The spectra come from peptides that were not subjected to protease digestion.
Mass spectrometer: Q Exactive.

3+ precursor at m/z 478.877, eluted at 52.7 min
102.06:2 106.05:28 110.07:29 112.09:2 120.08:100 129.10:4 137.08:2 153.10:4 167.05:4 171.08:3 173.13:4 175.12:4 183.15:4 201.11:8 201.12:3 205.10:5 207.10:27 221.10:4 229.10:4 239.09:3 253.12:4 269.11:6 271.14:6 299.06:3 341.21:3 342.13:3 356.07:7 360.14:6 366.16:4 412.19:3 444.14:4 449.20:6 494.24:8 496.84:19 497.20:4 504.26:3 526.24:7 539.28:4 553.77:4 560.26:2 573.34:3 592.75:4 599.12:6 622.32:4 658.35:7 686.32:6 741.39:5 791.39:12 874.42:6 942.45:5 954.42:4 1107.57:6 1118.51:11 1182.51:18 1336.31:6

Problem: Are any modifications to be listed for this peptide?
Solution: Yes; oxidation on M5.

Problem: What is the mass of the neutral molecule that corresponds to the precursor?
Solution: Subtract 1.00728 from the m/z and multiply the result by 3: 1433.609 Da.

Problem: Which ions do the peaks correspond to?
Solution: 106.05 = y1+ +S | 253.12 = y2+ +F | 791.39 = y7+ | 229.10 = b2+ +MP | 360.14 = b3+ +M | 497.20 = b4+ +H | 449.20 = b7++ +M[+15.9949]PR | 1182.51 = b10+ +MPG | 874.42 = y8-CH4SO+ | 342.13 = b3-H2O+ | 1118.51 = b10-CH4SO+ | 201.11 = a2+ | 269.11 = internal-MH | 366.16 = internal-PMH | 539.28 = internal-PRMPG | 110.07 = immonium H | 112.09 = immonium R-NH3 | 120.08 = immonium F

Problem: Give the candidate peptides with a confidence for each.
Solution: MPMHM[+15.9949]PRMPGFS
Posterior probability: 0.98

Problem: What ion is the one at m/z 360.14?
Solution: The ion b3+ accounts for m/z 360.14: the first 3 residues (MPM), charge 1+.

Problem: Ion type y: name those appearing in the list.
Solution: y1, y2 and y7.

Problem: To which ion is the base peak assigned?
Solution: The signal at m/z 120.08 corresponds to immonium F, namely the immonium ion of phenylalanine.